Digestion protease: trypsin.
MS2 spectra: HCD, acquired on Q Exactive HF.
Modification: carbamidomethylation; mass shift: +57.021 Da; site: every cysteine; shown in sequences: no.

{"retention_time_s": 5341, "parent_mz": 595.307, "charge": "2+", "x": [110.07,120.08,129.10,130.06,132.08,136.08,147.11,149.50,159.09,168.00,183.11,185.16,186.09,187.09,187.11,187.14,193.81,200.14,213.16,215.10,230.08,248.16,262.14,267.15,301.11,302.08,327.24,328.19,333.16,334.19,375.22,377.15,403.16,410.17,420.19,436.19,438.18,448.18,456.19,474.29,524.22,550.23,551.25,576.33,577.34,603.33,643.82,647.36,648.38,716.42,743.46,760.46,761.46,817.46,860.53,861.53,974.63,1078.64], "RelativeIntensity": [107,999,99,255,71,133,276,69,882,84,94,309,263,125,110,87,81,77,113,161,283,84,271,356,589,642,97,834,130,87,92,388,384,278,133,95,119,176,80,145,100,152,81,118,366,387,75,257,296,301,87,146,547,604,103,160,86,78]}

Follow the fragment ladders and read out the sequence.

At charge 2+, a precursor m/z of 595.307 gives a neutral mass of 1188.599 Da.

y series, reading in from the C-terminus, initial value water plus a proton (19.018):
y1 147.11: +128.09 = K
y2 262.14: +115.03 = D
y3 375.22: +113.08 = L/I
y4 474.29: +99.07 = V
y5 603.33: +129.04 = E
y6 716.42: +113.09 = L/I
y7 817.46: +101.04 = T
MH+ exceeds the last y ion by 372.15, corresponding to maybe W + W

Together the steps give (372.15 Da)TLEVLDK, with each open stretch written as its mass. Any L could be I.

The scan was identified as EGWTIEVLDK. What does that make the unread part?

Gap 372.15 -> EGW (372.143)
Peptide mass: 1188.603 Da (calculated).

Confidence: 99%
Marked peaks: 159.09 Imm-W, 328.19 internal VLD, 817.46 y7, 603.33 y5, 716.42 y6, 147.11 y1, 262.14 y2, 474.29 y4, 129.10 y1-18, 375.22 y3, 456.19 b4-18